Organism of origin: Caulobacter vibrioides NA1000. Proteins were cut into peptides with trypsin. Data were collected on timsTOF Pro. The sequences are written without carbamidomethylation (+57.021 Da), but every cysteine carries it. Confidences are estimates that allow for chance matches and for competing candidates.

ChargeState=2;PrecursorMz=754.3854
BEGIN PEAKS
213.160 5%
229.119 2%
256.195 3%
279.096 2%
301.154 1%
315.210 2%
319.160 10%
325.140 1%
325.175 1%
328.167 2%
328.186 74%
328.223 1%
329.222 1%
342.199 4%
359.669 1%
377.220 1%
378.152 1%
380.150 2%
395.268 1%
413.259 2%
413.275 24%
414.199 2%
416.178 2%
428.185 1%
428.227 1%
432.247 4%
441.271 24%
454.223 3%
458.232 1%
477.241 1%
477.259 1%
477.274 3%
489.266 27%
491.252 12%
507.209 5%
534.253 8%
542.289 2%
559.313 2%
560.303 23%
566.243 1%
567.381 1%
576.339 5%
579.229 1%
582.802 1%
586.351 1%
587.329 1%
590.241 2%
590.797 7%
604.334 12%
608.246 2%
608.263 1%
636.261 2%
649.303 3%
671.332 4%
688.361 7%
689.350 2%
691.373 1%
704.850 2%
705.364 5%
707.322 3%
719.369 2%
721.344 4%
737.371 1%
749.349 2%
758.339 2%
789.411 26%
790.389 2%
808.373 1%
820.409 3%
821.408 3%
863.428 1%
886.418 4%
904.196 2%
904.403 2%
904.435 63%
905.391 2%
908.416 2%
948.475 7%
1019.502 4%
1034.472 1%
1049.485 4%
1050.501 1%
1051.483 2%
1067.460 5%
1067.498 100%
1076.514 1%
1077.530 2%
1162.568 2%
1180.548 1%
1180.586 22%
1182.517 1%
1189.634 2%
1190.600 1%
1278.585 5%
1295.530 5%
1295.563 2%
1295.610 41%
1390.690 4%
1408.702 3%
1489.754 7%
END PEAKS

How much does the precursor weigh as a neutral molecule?
Result 1506.756 Da; calc: (m/z − 1.00728) × 2.

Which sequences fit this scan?
- VLDIYDTQAGLGDK (99%)

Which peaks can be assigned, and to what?
mz,ion
213.160,b2
229.119,internal-LD
279.096,internal-YD
301.154,y3-H2O
319.160,y3
328.186,b3
413.275,a4
416.178,internal-DTQA
432.247,y4
441.271,b4
489.266,y5
507.209,internal-DIYD
534.253,y10^2
542.289,y6-H2O
560.303,y6
576.339,a5
590.797,y11^2
604.334,b5
671.332,y7-NH3
688.361,y7
704.850,y13^2
789.411,y8
820.409,b7
886.418,y9-H2O
904.435,y9
948.475,b8
1019.502,b9
1049.485,y10-H2O
1067.498,y10
1162.568,y11-H2O
1180.586,y11
1278.585,y12-NH3
1295.610,y12
1390.690,y13-H2O
1408.702,y13